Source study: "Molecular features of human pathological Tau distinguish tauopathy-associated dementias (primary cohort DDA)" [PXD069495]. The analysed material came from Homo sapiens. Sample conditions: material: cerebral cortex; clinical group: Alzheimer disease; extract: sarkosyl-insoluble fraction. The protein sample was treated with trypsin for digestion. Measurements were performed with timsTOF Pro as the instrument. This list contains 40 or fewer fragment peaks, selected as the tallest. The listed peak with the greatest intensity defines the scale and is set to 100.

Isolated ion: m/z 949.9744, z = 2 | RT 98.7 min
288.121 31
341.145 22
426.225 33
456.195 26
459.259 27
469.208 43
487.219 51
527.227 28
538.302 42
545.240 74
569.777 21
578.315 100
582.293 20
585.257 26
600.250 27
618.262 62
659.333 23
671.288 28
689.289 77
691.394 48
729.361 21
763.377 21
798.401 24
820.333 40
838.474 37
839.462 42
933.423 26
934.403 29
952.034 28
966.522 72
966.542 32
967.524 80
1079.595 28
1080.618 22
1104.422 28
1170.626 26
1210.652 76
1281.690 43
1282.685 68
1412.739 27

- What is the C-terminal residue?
  K, lysine.

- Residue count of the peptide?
  Length: 18 residues.

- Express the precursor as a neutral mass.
  Computed: 1897.934 Da. Method: (m/z − 1.00728) × 2.

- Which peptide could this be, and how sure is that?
  1) DATAQMAMLQFISSGLSK - 0.99

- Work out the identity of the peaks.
  578.315 = y6; 967.524 = y9 isotope; 689.289 = b7; 1210.652 = y11; 966.522 = y9; 1282.685 = y12 isotope; 618.262 = b6; 487.219 = b5; 691.394 = y7; 469.208 = b5-H2O; 1281.690 = y12; 820.333 = b8; 838.474 = y8; 288.121 = b3; 671.288 = b7-H2O; 1079.595 = y10; 600.250 = b6-H2O; 1412.739 = y13; 933.423 = b9; 341.145 = b4-H2O

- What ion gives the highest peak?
  The ion observed at m/z 578.315 is y6. It represents the last 6 residues (SSGLSK), charge 1+.

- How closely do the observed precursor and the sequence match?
  That is an error of +3.4 ppm, since the calculated m/z is 949.9712.

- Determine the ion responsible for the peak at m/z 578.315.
  Peak m/z 578.315 -> y6: the last 6 residues (SSGLSK), charge 1+.

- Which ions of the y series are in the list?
  y6, y7, y8, y9, y10, y11, y12 and y13.